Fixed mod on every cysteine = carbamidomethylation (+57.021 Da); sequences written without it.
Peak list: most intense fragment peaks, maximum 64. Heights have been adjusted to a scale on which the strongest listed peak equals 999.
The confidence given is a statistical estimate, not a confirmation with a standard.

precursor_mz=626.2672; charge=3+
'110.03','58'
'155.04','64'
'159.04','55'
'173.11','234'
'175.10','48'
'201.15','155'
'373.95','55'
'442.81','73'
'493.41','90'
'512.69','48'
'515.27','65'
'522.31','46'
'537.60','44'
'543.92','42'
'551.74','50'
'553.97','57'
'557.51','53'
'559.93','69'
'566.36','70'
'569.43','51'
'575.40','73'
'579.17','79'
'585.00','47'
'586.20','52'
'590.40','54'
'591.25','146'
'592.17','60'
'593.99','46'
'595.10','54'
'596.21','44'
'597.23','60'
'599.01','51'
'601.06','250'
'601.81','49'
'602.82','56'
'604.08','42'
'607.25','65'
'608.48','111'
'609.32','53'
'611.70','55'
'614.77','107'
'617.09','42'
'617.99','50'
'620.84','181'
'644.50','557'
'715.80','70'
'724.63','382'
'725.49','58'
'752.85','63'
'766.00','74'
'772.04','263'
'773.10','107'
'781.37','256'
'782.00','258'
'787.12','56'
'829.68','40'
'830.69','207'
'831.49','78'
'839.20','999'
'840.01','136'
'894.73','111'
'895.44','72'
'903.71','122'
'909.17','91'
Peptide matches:
  AEDNCSSQTHSEEARR 99%
Intensity explained: 43% | Bond coverage: 8 of 15 | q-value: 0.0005 | Protein match: SCP family extracellular subfamily protein (TGME49_239890, A0A125YJB6) | Protein's organism: Toxoplasma gondii | Neutral mass: 1875.780 Da | Order not fixed by the main ion series: S7-Q8, T9-R15
Assigned peaks:
| m/z | ion |
|---|---|
| 175.10 | y1 |
| 493.41 | y8++ |
| 601.06 | y10++ |
| 644.50 | y11++ |
| 724.63 | y12++ |
| 781.37 | y13++ |
| 839.20 | y14++ |
| 903.71 | y15++ |
| 201.15 | b2 |
| 173.11 | a2 |
| 110.03 | immonium H |

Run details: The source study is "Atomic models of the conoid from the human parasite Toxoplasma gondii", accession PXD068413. The sample under study is from Toxoplasma gondii. The digesting enzyme was trypsin. Measured on Orbitrap Eclipse. Fragment masses are of low resolution, good to about 0.5 m/z.